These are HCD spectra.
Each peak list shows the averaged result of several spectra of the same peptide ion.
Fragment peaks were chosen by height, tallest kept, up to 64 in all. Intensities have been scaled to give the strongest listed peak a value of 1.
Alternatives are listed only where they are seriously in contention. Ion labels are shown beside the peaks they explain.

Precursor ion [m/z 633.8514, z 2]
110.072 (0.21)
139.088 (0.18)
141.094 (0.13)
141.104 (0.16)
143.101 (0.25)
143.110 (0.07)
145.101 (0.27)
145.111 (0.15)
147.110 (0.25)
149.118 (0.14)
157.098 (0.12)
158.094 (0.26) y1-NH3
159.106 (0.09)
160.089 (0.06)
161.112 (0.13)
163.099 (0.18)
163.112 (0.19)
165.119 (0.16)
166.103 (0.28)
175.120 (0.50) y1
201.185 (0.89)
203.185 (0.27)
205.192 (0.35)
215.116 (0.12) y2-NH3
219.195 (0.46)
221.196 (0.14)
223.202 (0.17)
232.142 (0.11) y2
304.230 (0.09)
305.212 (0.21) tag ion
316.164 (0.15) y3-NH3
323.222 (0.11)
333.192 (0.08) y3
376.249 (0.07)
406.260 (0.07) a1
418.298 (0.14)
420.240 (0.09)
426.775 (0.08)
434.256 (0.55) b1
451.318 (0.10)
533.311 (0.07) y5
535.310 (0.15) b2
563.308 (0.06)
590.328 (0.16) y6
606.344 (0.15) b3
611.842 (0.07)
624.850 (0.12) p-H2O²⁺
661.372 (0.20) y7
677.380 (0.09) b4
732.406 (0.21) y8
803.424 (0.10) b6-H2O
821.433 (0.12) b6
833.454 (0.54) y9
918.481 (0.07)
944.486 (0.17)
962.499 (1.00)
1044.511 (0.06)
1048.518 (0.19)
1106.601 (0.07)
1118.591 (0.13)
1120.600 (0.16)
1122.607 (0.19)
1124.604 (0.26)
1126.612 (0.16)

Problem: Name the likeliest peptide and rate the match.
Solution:
  (+304.21)-ETAAGSLTGR (near certain)

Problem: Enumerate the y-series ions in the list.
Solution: y1, y2, y3, y5, y6, y7, y8 and y9.

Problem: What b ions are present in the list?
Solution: b1, b2, b3, b4 and b6.

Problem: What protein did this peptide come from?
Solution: Flavodoxin/ferredoxin--NADP reductase (fpr, P28861), residues 175 to 184.

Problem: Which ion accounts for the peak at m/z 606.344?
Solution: The peak at m/z 606.344 comes from b3, that is, the first 3 residues (ETA), charge 1+.